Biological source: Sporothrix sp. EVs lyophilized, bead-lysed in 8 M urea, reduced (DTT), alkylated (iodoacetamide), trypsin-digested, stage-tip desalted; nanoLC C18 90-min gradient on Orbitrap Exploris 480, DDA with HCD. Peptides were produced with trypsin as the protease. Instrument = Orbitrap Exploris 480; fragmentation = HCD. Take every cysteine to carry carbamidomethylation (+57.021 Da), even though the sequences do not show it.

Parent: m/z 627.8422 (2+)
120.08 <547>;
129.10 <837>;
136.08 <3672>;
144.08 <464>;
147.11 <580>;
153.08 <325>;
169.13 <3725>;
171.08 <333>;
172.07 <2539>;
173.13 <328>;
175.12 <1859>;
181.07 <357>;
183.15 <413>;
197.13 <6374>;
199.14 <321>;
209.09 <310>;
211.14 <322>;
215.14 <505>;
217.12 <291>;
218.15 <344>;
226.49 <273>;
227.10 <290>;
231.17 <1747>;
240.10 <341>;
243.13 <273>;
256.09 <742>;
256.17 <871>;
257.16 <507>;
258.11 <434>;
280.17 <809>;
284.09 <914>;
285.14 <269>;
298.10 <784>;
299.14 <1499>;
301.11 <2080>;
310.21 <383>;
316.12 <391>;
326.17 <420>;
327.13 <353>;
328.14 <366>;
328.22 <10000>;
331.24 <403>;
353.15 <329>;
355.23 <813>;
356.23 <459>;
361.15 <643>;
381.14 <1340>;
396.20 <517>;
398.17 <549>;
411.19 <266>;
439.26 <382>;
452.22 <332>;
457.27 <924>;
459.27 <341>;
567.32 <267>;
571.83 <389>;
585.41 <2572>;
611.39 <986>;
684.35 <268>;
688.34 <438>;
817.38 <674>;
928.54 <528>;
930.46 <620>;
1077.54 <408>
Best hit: YYEQQVILAK, fairly high, 90%
PTMs: none
Error: +3.4 ppm
Share of listed intensity explained: 12%
Bond coverage: 4 of 9
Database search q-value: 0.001
Order not fixed by the main ion series: E3-I7
Ions assigned:
120.08 <547> <?>;
129.10 <837> <y1-H2O>;
136.08 <3672> <Y immonium>;
144.08 <464> <?>;
147.11 <580> <y1>;
153.08 <325> <?>;
169.13 <3725> <?>;
171.08 <333> <?>;
172.07 <2539> <?>;
173.13 <328> <?>;
175.12 <1859> <?>;
181.07 <357> <?>;
183.15 <413> <?>;
197.13 <6374> <?>;
199.14 <321> <?>;
209.09 <310> <?>;
211.14 <322> <?>;
215.14 <505> <?>;
217.12 <291> <?>;
218.15 <344> <y2>;
226.49 <273> <?>;
227.10 <290> <?>;
231.17 <1747> <?>;
240.10 <341> <?>;
243.13 <273> <?>;
256.09 <742> <?>;
256.17 <871> <?>;
257.16 <507> <?>;
258.11 <434> <?>;
280.17 <809> <?>;
284.09 <914> <?>;
285.14 <269> <?>;
298.10 <784> <?>;
299.14 <1499> <a2>;
301.11 <2080> <?>;
310.21 <383> <?>;
316.12 <391> <?>;
326.17 <420> <?>;
327.13 <353> <b2>;
328.14 <366> <?>;
328.22 <10000> <?>;
331.24 <403> <y3>;
353.15 <329> <?>;
355.23 <813> <?>;
356.23 <459> <?>;
361.15 <643> <?>;
381.14 <1340> <?>;
396.20 <517> <?>;
398.17 <549> <?>;
411.19 <266> <?>;
439.26 <382> <?>;
452.22 <332> <?>;
457.27 <924> <?>;
459.27 <341> <?>;
567.32 <267> <?>;
571.83 <389> <?>;
585.41 <2572> <?>;
611.39 <986> <?>;
684.35 <268> <?>;
688.34 <438> <?>;
817.38 <674> <?>;
928.54 <528> <?>;
930.46 <620> <?>;
1077.54 <408> <?>